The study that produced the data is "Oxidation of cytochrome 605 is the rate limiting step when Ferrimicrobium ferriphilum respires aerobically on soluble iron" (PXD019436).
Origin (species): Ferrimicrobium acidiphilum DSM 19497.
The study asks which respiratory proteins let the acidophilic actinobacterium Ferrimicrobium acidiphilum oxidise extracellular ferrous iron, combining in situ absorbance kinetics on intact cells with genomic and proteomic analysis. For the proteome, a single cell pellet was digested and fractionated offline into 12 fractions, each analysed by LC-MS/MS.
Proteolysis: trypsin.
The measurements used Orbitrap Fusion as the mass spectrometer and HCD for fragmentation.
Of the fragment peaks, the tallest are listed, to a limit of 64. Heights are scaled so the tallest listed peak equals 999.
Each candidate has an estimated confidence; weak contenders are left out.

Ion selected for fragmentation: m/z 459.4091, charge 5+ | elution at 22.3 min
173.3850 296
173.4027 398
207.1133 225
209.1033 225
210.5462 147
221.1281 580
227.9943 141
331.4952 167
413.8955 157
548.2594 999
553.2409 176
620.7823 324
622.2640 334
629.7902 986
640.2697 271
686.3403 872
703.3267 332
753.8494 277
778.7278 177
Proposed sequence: AHNTESFTFYTGNHPHNYR
Match confidence: 90%
Elemental formula: C102H137N31O31 | Calculated mass: 2292.0097 Da | Precursor error: -0.2 ppm | Matched intensity: 68% | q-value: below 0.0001 | Source protein: Uncharacterized protein (FEAC_24950, A0A0D8FU75) | Location: 175-193 | Species: Ferrimicrobium acidiphilum | Precursor neutral mass: 2292.009 Da | Peptide ends: one end was not made by the enzyme
Labelled peaks: b2 (209.1033); y9^2+ (548.2594); b5 (553.2409); y10-H2O^2+ (620.7823); b6-H2O (622.2640); y10^2+ (629.7902); b6 (640.2697); y5 (686.3403); y11^2+ (703.3267); y12^2+ (753.8494)